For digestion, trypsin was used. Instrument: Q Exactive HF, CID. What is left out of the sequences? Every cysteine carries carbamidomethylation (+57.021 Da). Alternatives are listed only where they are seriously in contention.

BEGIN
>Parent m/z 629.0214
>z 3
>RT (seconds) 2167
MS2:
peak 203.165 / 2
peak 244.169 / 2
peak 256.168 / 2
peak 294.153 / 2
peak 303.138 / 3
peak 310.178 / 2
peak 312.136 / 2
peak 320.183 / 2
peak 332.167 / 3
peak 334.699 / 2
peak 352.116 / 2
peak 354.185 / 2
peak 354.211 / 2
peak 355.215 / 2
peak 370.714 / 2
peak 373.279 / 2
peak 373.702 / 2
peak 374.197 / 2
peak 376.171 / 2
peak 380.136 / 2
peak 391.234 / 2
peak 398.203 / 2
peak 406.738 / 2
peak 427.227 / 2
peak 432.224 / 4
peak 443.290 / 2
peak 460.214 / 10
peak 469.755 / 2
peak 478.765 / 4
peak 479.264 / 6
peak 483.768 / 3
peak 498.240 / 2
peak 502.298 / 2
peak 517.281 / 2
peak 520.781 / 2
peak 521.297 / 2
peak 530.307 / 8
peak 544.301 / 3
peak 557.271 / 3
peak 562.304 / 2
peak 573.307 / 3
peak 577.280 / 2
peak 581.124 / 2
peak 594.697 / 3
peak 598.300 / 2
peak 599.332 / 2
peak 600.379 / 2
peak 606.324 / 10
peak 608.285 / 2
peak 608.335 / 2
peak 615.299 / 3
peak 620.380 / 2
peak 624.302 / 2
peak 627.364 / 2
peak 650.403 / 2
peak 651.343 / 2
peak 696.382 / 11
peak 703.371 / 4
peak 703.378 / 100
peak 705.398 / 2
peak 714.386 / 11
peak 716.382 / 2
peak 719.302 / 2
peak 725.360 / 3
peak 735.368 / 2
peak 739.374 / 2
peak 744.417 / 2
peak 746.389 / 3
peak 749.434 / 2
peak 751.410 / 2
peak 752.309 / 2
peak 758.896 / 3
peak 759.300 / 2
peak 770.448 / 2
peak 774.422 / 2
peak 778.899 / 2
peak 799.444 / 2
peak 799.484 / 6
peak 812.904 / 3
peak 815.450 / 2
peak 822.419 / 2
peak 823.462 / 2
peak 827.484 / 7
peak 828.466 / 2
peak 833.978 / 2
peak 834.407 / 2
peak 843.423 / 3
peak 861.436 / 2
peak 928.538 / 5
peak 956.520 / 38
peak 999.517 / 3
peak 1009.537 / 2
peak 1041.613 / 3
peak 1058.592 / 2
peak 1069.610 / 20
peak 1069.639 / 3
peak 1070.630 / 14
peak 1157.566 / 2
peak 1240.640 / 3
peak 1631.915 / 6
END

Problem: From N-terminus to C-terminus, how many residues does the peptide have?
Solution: 16 residues long.

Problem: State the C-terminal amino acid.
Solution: Residue: lysine (K).

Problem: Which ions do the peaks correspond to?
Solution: y2 = 244.17; y5 = 606.32; y6 = 703.38; y9 = 1058.59; b4 = 530.31; b5 = 627.36; b6 = 714.39; b7 = 827.48; b8 = 956.52; b8 2+ = 478.77; b9 = 1069.61; y7-NH3 = 799.44; b6-H2O = 696.38; b8-H2O 2+ = 469.76; a7 = 799.48; a9 = 1041.61; internal PSFQP = 557.27

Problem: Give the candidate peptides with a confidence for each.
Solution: YRPLPSLELIPSFQPK
Estimated confidence: 0.99

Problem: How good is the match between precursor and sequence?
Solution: Taking 629.0242 as the calculated m/z, the error equals -4.5 ppm.

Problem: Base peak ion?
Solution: The peak at m/z 703.378 is the ion y6, which here means the last 6 residues (PSFQPK), charge 1+.